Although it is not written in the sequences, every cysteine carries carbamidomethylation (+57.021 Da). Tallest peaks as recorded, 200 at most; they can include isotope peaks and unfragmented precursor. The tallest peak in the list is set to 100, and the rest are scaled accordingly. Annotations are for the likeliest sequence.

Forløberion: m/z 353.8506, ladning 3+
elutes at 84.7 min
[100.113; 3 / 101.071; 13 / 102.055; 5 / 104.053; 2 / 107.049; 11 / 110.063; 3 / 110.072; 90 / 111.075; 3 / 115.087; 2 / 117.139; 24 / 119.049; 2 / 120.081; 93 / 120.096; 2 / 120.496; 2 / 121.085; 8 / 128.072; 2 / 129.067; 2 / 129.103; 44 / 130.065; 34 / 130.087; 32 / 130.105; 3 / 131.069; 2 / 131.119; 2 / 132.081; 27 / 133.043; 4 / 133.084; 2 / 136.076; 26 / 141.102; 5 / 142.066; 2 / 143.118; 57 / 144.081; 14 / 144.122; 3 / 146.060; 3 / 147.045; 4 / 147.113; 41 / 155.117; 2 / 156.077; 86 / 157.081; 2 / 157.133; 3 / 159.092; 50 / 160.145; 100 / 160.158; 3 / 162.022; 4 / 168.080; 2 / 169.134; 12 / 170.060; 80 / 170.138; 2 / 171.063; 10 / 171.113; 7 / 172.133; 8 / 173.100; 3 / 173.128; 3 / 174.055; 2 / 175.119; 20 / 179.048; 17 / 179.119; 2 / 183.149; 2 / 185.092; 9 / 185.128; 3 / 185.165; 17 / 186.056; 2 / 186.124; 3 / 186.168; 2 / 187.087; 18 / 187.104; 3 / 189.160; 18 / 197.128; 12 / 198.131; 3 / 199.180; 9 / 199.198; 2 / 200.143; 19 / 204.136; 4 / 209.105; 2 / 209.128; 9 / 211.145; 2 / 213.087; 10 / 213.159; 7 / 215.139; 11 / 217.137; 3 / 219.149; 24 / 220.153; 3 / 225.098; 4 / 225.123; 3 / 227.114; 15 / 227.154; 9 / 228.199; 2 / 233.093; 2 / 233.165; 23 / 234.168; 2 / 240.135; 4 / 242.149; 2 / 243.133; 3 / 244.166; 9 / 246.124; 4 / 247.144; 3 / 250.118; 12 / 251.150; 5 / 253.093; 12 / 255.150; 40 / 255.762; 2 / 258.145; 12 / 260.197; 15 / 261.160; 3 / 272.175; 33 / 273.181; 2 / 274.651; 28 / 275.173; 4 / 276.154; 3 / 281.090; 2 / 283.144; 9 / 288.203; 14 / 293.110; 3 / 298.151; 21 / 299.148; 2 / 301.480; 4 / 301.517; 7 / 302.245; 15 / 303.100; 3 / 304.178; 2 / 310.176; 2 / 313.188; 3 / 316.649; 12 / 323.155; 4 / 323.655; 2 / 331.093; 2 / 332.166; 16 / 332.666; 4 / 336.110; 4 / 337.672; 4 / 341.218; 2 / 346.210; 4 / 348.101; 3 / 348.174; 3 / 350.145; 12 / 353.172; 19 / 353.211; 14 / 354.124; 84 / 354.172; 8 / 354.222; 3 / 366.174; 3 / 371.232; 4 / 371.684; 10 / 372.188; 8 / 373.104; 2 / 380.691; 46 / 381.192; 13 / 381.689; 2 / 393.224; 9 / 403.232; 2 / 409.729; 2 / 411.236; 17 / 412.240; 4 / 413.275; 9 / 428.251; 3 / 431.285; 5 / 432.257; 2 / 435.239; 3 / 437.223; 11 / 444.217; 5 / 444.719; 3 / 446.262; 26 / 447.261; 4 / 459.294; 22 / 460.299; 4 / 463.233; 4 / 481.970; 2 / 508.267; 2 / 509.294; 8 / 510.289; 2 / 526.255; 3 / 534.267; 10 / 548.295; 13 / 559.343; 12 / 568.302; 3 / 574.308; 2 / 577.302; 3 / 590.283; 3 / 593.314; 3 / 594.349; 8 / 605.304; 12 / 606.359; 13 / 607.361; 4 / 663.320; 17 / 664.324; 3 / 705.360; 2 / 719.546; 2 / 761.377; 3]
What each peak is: 156.077 y(1) +H; 227.114 y(2) +A; 298.151 y(3) +A; 411.236 y(4) +L; 548.295 y(5) +H; 274.651 y(5)(2+); 663.320 y(6) +D; 332.166 y(6)(2+); 380.691 y(7)(2+) +P; 209.105 y(2)-H2O; 393.224 y(4)-H2O; 371.684 y(7)-H2O(2+); 272.175 a(2); 348.174 parent-NH3(3+); 350.145 int(PDH); 463.233 int(LPDH); 534.267 int(PDHLA); 605.304 int(PDHLAA); 110.072 immonium H; 159.092 immonium W; 111.075 immonium H+i; 157.081 y(1)+i; 273.181 a(2)+i; 332.666 y(6)(2+)+i; 372.188 y(7)-H2O(2+)+i; 381.192 y(7)(2+)+i; 412.240 y(4)+i; 664.324 y(6)+i
First choice: WLPDHLAAH
Assignment confidence: 0.99
PTMs: none
Elemental formula: C50H70N14O12
Precursor mass error: +0.2 ppm
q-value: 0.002
Precursor neutral mass: 1058.530 Da
Termini: one end was not made by the enzyme
Order not shown by the fragments: W1-L2

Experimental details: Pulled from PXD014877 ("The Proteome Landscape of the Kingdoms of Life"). Experimental condition: organism: Gallus gallus; fraction: high-pH fraction 7. Digestion of the proteins employed trypsin. MS2 spectra: HCD, acquired on Q Exactive.